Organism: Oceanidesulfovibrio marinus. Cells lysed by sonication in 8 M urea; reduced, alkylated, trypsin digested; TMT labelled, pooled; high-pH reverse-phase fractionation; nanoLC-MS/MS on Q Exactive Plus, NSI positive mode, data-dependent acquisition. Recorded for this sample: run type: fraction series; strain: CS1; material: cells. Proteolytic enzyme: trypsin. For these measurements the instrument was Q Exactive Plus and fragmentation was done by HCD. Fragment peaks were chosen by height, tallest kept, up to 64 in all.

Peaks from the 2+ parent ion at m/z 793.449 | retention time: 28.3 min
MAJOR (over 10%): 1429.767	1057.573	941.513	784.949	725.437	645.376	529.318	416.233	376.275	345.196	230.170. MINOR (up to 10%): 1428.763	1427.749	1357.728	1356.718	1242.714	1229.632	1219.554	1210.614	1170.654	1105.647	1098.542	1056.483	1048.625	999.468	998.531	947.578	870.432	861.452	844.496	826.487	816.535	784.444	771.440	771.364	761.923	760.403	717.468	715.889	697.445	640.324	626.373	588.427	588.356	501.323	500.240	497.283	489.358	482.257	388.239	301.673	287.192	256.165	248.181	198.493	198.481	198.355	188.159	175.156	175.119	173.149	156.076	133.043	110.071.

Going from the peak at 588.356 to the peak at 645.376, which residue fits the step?
Measured gap 57.020 versus residue mass 57.021: a match to glycine (G).

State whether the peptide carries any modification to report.
Yes, it has a TMT 6/10/11-plex tag on the N-terminus, deamidation on N7 and a TMT 6/10/11-plex tag on K11.

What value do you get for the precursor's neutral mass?
1584.883 Da, which is the difference m/z − 1.00728 multiplied by 2.

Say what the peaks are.
y1 +K[+229.1629] = 376.275, y3 +PD = 588.356, y4 +G = 645.376, y5 +N[+0.9840] = 760.403, y6 +T = 861.452, y8 +PV = 1057.573, y9 +L = 1170.654, b1 +[+229.1629]-G = 287.192, b2 +E = 416.233, b3 +L = 529.318, b4 +P = 626.373, b5 +V = 725.437, b6 +T = 826.487, b7 +N[+0.9840] = 941.513, b8 +G = 998.531, b10 +PD = 1210.614, a2 = 388.239, a3 = 501.323, a5 = 697.445, precursor-H2O^2+ = 784.444, intact tag = 230.170

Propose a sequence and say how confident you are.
{"[+229.1629]-GELPVTN[+0.9840]GPDK[+229.1629]": "confident"}

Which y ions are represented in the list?
y1, y3, y4, y5, y6, y8 and y9.

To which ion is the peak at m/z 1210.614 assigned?
m/z 1210.614 is identified as b10, representing the first 10 residues (GELPVTNGPD), charge 1+.

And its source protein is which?
Dinitrogenase iron-molybdenum cofactor biosynthesis protein (DQK91_17270, A0A6P1ZC03), residues 105 to 115.